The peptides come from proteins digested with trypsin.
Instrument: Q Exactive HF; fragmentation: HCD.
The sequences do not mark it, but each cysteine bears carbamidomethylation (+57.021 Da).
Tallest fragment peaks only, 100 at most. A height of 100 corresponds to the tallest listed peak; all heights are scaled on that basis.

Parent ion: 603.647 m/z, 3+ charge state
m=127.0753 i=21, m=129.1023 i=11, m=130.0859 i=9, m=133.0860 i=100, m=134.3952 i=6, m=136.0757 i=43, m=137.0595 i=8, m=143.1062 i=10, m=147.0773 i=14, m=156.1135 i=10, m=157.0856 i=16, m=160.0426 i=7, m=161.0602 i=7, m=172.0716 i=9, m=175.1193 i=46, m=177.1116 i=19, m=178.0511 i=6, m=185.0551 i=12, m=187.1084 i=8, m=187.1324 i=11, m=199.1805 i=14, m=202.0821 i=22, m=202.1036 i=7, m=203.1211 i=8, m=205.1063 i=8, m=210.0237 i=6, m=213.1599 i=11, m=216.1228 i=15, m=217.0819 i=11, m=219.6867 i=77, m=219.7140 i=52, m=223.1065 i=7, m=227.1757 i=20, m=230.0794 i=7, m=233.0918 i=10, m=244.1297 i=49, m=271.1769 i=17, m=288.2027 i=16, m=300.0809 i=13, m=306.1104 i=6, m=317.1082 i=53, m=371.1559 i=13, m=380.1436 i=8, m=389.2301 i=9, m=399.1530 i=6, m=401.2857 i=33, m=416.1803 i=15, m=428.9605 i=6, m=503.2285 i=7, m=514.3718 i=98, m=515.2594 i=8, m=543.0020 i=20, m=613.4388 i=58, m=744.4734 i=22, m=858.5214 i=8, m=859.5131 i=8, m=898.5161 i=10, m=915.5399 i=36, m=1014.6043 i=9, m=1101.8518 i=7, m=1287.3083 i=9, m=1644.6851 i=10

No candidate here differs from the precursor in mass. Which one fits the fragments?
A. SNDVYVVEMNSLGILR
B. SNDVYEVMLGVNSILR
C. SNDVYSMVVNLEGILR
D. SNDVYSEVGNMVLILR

D (SNDVYSEVGNMVLILR). The b and y ions that match come to 6 for A, 6 for B, 6 for C and 12 for D.

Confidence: high
Annotated peaks: 175.1193 y1+; 288.2027 y2+; 401.2857 y3+; 514.3718 y4+; 613.4388 y5+; 744.4734 y6+; 858.5214 y7+; 915.5399 y8+; 1014.6043 y9+; 202.0821 b2+; 317.1082 b3+; 416.1803 b4+; 271.1769 y2-NH3+; 898.5161 y8-NH3+; 185.0551 b2-NH3+; 300.0809 b3-NH3+; 399.1530 b4-NH3+; 172.0716 int GN; 199.1805 int LI-CO; 213.1599 int VL; 217.0819 int SE; 227.1757 int LI; 380.1436 int YSE; 136.0757 imm. Y